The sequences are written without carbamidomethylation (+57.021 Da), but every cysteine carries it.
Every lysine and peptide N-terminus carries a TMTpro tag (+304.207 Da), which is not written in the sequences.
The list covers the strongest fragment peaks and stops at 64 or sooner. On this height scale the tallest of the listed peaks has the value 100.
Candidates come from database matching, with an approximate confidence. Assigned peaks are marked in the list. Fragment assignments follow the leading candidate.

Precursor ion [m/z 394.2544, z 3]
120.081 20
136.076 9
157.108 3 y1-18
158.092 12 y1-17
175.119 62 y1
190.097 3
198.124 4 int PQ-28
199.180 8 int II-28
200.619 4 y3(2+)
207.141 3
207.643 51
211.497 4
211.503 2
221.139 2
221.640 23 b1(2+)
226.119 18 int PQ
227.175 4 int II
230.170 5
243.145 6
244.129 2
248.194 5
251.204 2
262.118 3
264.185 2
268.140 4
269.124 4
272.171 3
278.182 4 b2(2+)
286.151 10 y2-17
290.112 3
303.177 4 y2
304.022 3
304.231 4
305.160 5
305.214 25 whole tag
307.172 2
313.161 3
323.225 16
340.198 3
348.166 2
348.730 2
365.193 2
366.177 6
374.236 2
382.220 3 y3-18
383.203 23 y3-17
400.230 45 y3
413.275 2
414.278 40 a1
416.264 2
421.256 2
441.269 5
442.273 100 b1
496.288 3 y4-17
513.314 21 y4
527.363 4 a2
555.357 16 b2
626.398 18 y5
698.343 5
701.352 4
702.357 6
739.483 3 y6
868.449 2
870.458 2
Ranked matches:
* HIIIPQR - 99%
Theoretical neutral mass: 1179.7413 Da; Backbone bonds with an ion: 6 of 6; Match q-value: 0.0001; Measured neutral mass: 1179.741 Da; Order not shown by the fragments: none

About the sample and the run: Species sampled: Rattus norvegicus. Peptides were generated by digestion with trypsin. Setup: Q Exactive HF, HCD.